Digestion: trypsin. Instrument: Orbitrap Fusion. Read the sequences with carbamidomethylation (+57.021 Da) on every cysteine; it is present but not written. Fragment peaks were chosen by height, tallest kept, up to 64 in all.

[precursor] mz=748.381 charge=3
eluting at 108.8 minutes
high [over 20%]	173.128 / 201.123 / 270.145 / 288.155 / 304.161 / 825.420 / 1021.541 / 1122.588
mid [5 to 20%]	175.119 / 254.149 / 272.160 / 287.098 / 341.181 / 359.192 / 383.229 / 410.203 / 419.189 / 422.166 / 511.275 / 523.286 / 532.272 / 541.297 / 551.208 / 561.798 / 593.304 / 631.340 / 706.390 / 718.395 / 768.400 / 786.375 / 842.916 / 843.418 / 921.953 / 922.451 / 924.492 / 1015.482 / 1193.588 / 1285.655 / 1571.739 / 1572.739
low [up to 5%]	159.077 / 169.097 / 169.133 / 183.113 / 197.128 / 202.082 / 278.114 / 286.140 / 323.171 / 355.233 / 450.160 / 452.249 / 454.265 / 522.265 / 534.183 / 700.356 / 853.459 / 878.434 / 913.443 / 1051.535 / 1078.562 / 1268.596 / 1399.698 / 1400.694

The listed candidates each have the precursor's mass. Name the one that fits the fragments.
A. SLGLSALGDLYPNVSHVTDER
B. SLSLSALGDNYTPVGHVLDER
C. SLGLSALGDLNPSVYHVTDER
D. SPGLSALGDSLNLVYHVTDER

It is B, SLSLSALGDNYTPVGHVLDER. Matched b and y ions stand at 5 for A, 22 for B, 5 for C and 4 for D.

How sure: 0.99
Marked peaks: 159.08 int. SA; 169.13 int. PV-CO; 173.13 a2; 175.12 y1; 183.11 b2-H2O; 197.13 int. PV; 201.12 b2; 254.15 int. PVG; 270.15 b3-H2O; 272.16 int. LSA; 278.11 int. NY; 286.14 int. LGD; 287.10 int. GDN; 288.16 b3; 304.16 y2; 359.19 int. SLSA; 383.23 b4-H2O; 419.19 y3; 450.16 int. GDNY; 511.28 y9++; 532.27 y4; 541.30 b6-H2O; 561.80 y10++; 631.34 y5; 700.36 y12++; 768.40 y6; 786.38 y14++; 825.42 y7; 842.92 y15++; 843.42 y15++ isotope; 878.43 y16++; 913.44 y17-NH3++; 921.95 y17++; 922.45 y17++ isotope; 924.49 y8; 1021.54 y9; 1122.59 y10; 1285.66 y11; 1399.70 y12; 1400.69 b14-H2O; 1571.74 y14; 1572.74 y14 isotope
Looks chimeric with: APMLGAHPLYPDQFIANGGFK (3+), giving 169.10 b2; 522.27 y5; 593.30 y6; 706.39 y7; 853.46 y8; 1051.54 b10; 1193.59 y11